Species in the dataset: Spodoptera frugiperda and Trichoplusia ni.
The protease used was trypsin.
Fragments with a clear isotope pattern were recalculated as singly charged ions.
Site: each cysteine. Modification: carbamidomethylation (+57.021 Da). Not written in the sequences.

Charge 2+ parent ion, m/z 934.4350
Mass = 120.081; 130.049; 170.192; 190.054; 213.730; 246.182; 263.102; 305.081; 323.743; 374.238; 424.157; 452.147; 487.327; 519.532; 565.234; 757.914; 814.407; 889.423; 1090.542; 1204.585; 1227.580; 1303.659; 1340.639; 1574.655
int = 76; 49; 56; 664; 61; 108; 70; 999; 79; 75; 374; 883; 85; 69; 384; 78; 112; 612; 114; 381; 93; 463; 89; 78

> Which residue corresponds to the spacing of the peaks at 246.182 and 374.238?
Difference 128.056, in line with glutamine (Q) (residue mass 128.059).

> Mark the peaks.
120.081 (imm F), 190.054 (b1), 246.182 (y2), 263.102 (int(DF)), 305.081 (b2), 374.238 (y3), 424.157 (a3), 452.147 (b3), 487.327 (y4), 565.234 (b4), 814.407 (y7-H2O), 889.423 (y8), 1204.585 (y11), 1303.659 (y12)

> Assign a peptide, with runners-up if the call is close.
(+42.01)-M(+15.99)DFIVDTVGDDDLQVK
Confidence in the match: secure, 99%

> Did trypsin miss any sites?
Zero missed sites.

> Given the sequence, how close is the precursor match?
Theoretical m/z = 934.4351, thus error = -0.1 ppm.